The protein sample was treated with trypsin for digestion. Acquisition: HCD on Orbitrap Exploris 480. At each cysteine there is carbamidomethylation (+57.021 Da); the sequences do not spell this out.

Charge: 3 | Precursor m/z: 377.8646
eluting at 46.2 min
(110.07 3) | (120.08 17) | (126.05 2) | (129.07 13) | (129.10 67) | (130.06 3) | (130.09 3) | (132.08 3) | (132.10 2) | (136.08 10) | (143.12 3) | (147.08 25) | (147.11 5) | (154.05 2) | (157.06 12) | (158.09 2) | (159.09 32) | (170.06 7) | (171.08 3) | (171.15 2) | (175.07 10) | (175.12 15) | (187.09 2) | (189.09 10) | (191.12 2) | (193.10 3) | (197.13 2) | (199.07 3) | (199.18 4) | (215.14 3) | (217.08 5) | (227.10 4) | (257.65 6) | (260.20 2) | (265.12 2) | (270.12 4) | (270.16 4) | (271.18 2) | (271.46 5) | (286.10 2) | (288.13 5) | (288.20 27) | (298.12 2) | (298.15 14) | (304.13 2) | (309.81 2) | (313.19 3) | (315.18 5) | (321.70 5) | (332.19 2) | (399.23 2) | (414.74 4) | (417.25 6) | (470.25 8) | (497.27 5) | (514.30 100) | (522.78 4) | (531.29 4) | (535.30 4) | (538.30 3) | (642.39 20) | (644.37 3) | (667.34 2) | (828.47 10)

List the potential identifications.
1. SSEWKPEIR, almost certain

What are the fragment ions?
* 147.08 = a_2
* 157.06 = b_2-H2O
* 158.09 = y_1-NH3
* 159.09 = imm W
* 175.07 = b_2
* 175.12 = y_1
* 189.09 = internal SE-CO
* 199.07 = internal SE-H2O
* 217.08 = internal SE
* 227.10 = internal PE
* 257.65 = y_4^2
* 271.18 = y_2-NH3
* 286.10 = b_3-H2O
* 288.20 = y_2
* 313.19 = y_5-NH3^2
* 315.18 = internal WK
* 321.70 = y_5^2
* 399.23 = y_3-H2O
* 414.74 = y_6^2
* 417.25 = y_3
* 470.25 = y_7-H2O^2
* 497.27 = y_4-NH3
* 514.30 = y_4
* 522.78 = y_8^2
* 642.39 = y_5
* 828.47 = y_6

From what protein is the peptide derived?
Neural cell adhesion molecule 1 (NCAM1, P31836), residues 651 to 659 (shared; other genes: 1).

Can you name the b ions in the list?
b2.